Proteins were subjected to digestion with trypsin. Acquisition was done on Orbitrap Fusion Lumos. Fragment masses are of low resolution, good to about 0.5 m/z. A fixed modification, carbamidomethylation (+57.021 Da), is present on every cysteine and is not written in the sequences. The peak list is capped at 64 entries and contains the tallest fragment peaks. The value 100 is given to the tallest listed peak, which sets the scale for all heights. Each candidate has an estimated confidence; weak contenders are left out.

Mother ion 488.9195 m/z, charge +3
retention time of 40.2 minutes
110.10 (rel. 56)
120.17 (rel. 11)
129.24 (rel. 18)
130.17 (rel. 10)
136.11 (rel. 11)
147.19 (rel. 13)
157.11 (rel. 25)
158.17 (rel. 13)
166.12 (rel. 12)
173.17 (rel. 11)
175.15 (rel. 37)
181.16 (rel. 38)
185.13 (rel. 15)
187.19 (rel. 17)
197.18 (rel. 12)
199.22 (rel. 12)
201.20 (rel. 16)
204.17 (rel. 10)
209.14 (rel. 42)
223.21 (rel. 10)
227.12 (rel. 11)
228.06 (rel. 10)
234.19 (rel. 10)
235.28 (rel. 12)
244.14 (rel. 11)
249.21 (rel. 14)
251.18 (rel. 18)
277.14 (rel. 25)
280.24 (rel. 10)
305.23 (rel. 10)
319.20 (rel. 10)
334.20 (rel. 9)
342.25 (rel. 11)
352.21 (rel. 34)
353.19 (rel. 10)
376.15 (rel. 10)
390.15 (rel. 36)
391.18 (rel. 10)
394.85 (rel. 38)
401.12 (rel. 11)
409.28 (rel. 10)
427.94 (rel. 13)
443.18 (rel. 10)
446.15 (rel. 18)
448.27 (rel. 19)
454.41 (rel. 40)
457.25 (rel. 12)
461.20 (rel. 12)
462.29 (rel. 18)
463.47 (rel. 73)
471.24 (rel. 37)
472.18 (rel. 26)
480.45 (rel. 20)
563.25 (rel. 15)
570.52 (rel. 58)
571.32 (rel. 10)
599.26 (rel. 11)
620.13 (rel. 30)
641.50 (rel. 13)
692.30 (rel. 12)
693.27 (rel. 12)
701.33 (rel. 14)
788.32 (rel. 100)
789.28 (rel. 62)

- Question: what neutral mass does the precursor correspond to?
  Applying (m/z − 1.00728) × 3 yields 1463.737 Da.

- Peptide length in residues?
  Its length is 13 residues.

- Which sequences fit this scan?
  EPVTIHPQDATTR (prob. 99%)

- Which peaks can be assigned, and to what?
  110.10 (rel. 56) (immonium H)
120.17 (rel. 11) (n/a)
129.24 (rel. 18) (n/a)
130.17 (rel. 10) (n/a)
136.11 (rel. 11) (n/a)
147.19 (rel. 13) (n/a)
157.11 (rel. 25) (y1-H2O)
158.17 (rel. 13) (n/a)
166.12 (rel. 12) (n/a)
173.17 (rel. 11) (n/a)
175.15 (rel. 37) (y1)
181.16 (rel. 38) (n/a)
185.13 (rel. 15) (n/a)
187.19 (rel. 17) (n/a)
197.18 (rel. 12) (n/a)
199.22 (rel. 12) (n/a)
201.20 (rel. 16) (n/a)
204.17 (rel. 10) (n/a)
209.14 (rel. 42) (b2-H2O)
223.21 (rel. 10) (n/a)
227.12 (rel. 11) (b2)
228.06 (rel. 10) (n/a)
234.19 (rel. 10) (n/a)
235.28 (rel. 12) (n/a)
244.14 (rel. 11) (n/a)
249.21 (rel. 14) (n/a)
251.18 (rel. 18) (n/a)
277.14 (rel. 25) (n/a)
280.24 (rel. 10) (n/a)
305.23 (rel. 10) (n/a)
319.20 (rel. 10) (n/a)
334.20 (rel. 9) (n/a)
342.25 (rel. 11) (n/a)
352.21 (rel. 34) (n/a)
353.19 (rel. 10) (n/a)
376.15 (rel. 10) (n/a)
390.15 (rel. 36) (n/a)
391.18 (rel. 10) (n/a)
394.85 (rel. 38) (y7^2)
401.12 (rel. 11) (n/a)
409.28 (rel. 10) (b4-H2O)
427.94 (rel. 13) (n/a)
443.18 (rel. 10) (n/a)
446.15 (rel. 18) (n/a)
448.27 (rel. 19) (y4)
454.41 (rel. 40) (n/a)
457.25 (rel. 12) (n/a)
461.20 (rel. 12) (n/a)
462.29 (rel. 18) (n/a)
463.47 (rel. 73) (y8^2)
471.24 (rel. 37) (n/a)
472.18 (rel. 26) (n/a)
480.45 (rel. 20) (n/a)
563.25 (rel. 15) (y5)
570.52 (rel. 58) (y10^2)
571.32 (rel. 10) (n/a)
599.26 (rel. 11) (n/a)
620.13 (rel. 30) (y11^2)
641.50 (rel. 13) (n/a)
692.30 (rel. 12) (n/a)
693.27 (rel. 12) (n/a)
701.33 (rel. 14) (n/a)
788.32 (rel. 100) (y7)
789.28 (rel. 62) (y7 iso1)